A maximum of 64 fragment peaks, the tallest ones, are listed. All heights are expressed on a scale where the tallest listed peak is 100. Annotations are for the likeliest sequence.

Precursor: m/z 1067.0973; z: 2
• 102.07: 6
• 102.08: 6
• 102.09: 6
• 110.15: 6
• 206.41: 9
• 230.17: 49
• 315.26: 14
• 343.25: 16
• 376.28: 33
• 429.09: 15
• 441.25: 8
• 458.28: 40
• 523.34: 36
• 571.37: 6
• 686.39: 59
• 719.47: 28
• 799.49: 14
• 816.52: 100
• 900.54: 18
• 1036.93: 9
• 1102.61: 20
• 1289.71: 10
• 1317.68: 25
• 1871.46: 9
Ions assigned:
| m/z | ion |
|---|---|
| 230.17 | intact tag |
| 315.26 | a1 |
| 343.25 | b1 |
| 376.28 | y1 |
| 441.25 | PPVF internal |
| 458.28 | b2 |
| 523.34 | y2 |
| 571.37 | b3 |
| 686.39 | b4 |
| 719.47 | y4 |
| 816.52 | y5 |
| 1317.68 | b10 |
First choice: (+229.16)-LDLDLTSDSQPPVFK(+229.16) 0.99
PTMs: a TMT 6/10/11-plex tag on the N-terminus and a TMT 6/10/11-plex tag on K15; Theoretical neutral mass: 2132.1771 Da; Error: +1.4 ppm; Observed mass: 2132.180 Da; Order not fixed by the main ion series: L5-Q10, P12-V13

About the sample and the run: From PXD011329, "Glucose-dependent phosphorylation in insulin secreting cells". This sample is of Rattus norvegicus origin. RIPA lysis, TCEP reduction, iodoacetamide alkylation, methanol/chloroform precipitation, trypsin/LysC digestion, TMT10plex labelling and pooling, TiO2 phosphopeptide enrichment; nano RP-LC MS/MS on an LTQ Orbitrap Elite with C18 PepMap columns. Sample details: strain: INS-1E; material: cell lysate; medium: Krebs-Ringer bicarbonate HEPES buffer; multiplexed conditions: high glucose 16.7 mM and low glucose 2.5 mM at 5, 30 and 60 min. Enzyme used for proteolysis: trypsin. Spectra were acquired on LTQ Orbitrap Elite.